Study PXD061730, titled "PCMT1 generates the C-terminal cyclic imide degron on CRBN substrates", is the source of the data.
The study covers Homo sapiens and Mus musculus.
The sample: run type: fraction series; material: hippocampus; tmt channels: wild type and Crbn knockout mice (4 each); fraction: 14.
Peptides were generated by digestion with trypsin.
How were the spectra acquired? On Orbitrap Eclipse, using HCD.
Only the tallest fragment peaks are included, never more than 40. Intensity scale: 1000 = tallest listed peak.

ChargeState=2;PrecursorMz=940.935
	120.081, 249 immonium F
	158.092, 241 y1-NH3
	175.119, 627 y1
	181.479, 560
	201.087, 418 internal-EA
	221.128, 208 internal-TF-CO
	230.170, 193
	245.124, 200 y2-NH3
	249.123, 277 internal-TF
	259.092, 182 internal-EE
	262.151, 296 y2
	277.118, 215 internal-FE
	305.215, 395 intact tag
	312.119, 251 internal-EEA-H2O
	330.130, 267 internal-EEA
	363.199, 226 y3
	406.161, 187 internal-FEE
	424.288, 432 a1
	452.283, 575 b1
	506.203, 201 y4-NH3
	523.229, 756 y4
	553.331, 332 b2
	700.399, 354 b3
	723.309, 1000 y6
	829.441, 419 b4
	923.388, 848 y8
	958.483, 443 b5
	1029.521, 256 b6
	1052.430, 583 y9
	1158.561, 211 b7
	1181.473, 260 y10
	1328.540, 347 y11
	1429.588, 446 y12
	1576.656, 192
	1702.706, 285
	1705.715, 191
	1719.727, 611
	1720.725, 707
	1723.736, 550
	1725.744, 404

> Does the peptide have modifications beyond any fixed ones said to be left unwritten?
Yes. Modification entry: a TMTpro tag on the N-terminus and carbamidomethylation on C10.

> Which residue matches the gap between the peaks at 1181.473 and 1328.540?
Difference 147.067, in line with phenylalanine (F) (residue mass 147.068).

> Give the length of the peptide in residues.
13 residues in total.

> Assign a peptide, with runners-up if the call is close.
- (+304.21)-FTFEEAEAEC(+57.02)TSR (prob. 99%)

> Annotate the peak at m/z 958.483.
Identity of m/z 958.483: b5 - the first 5 residues (FTFEE), charge 1+.